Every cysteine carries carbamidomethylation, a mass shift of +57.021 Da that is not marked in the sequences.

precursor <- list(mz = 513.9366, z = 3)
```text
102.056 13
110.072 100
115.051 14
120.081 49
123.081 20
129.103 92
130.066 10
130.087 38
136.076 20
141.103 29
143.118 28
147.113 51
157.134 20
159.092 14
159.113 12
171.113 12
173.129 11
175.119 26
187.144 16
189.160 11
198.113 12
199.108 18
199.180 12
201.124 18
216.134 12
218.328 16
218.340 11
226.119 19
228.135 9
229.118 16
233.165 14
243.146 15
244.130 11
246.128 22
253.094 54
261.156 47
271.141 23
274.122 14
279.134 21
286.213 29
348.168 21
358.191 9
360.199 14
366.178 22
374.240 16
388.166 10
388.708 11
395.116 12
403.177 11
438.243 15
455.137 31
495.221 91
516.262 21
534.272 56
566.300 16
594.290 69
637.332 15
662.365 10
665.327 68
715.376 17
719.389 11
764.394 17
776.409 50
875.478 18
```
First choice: HDLEVAVK[+114.0429]CINK (high)
Theoretical neutral mass: 1538.7875 Da; Precursor mass error: +0.3 ppm; Matched intensity: 65%; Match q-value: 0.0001; From protein: Serine/threonine-protein kinase ULK1 (ULK1, O75385); Position in protein: 39-50; Taxon: Homo sapiens; Precursor neutral mass: 1538.788 Da; Residues the ladder does not order: H1-D2
Assigned peaks:
| m/z | ion |
|---|---|
| 102.056 | imm. E |
| 110.072 | imm. H |
| 129.103 | y1-H2O |
| 130.087 | y1-NH3 |
| 143.118 | int. VA-CO |
| 147.113 | y1 |
| 171.113 | int. VA |
| 201.124 | int. DL-CO |
| 228.135 | int. IN |
| 229.118 | int. DL |
| 243.146 | y2-H2O |
| 244.130 | y2-NH3 |
| 246.128 | int. CI-CO |
| 253.094 | b2 |
| 261.156 | y2 |
| 274.122 | int. CI |
| 348.168 | b3-H2O |
| 366.178 | b3 |
| 374.240 | y3 |
| 388.166 | int. CIN |
| 388.708 | y5++ |
| 403.177 | int. K[+114.0429]C |
| 438.243 | y6++ |
| 495.221 | b4 |
| 516.262 | y4-H2O |
| 534.272 | y4 |
| 594.290 | b5 |
| 637.332 | a6 |
| 665.327 | b6 |
| 764.394 | b7 |
| 776.409 | y5 |
| 875.478 | y6 |

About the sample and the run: The biological source of the sample is Homo sapiens. The study develops a data-independent acquisition workflow for antibody-enriched diGly (ubiquitin remnant) peptides and applies it to TNF signaling and the circadian ubiquitinome in human cell lines. Sample details: strain: U2OS; material: cells; treatment: MG132 (proteasome inhibitor); dose: 10 µM; time: 4 h; medium: DMEM with 10% fetal bovine serum; extract: diGly (K-ε-GG) antibody enrichment; fraction: pool P2. The proteins underwent trypsin digestion. Fragment spectra were generated by HCD and measured on Q Exactive.